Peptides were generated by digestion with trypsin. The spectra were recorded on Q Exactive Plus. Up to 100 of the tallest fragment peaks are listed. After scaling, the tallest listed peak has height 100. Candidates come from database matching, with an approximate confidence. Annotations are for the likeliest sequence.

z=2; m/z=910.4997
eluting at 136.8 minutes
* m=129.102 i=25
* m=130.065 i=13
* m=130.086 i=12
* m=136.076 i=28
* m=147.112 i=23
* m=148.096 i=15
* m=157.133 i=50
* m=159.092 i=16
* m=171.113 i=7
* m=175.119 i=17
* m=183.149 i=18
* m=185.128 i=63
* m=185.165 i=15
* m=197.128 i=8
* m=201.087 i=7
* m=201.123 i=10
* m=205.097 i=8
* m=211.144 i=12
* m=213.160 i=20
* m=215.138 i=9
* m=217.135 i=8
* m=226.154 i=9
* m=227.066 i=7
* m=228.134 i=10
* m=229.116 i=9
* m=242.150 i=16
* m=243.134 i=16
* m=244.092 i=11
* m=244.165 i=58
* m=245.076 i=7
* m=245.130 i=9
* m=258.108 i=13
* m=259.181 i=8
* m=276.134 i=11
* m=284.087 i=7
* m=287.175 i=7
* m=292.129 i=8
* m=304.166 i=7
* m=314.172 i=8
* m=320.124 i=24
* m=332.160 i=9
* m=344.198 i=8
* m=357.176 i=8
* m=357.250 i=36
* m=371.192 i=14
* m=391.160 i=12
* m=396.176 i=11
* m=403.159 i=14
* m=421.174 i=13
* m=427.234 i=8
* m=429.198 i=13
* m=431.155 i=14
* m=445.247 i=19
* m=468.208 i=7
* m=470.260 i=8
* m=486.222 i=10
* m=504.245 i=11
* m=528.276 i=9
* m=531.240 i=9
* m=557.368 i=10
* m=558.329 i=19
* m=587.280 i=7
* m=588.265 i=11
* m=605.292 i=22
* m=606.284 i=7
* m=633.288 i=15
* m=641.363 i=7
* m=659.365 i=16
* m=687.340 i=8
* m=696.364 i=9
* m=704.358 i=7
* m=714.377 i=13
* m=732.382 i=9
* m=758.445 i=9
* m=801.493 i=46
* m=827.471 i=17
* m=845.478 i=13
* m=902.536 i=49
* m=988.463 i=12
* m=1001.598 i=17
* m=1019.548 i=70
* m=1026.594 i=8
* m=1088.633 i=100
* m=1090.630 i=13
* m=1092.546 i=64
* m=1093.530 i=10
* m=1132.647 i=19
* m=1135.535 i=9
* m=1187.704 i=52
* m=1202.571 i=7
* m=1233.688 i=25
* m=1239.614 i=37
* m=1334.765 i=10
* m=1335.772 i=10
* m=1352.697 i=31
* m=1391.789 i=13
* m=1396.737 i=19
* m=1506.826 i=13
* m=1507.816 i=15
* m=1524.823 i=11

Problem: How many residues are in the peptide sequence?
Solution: 17 residues.

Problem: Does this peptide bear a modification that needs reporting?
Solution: No.

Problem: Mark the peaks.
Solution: [(147.112, "y1 +K"), (244.165, "y2 +P"), (357.250, "y3 +L"), (557.368, "y5 +SL"), (801.493, "y7 +PF"), (902.536, "y8 +T"), (1001.598, "y9 +V"), (1088.633, "y10 +S"), (1187.704, "y11 +V"), (1334.765, "y12 +F"), (1391.789, "y13 +G"), (1506.826, "y14 +D"), (185.128, "b2 +AL"), (314.172, "b3 +E"), (429.198, "b4 +D"), (486.222, "b5 +G"), (633.288, "b6 +F"), (129.102, "y1-H2O"), (130.086, "y1-NH3"), (226.154, "y2-H2O"), (659.365, "y12-NH3^2+"), (468.208, "b5-H2O"), (157.133, "a2"), (605.292, "a6"), (304.166, "GFV internal"), (320.124, "DGF internal"), (332.160, "PFS internal"), (445.247, "VTPF internal"), (558.329, "PFSLL internal"), (1335.772, "y12 iso1")]

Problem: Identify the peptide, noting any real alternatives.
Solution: ALEDGFVSVTPFSLLPK (high, 99%)
Probably mixed in: GAELVLFPEGFIGGYPR (2+), giving y1 175.119, b3 258.108, b4 371.192, b5 470.260, b8 827.471, y10 1092.546, y11 1239.614, y12 1352.697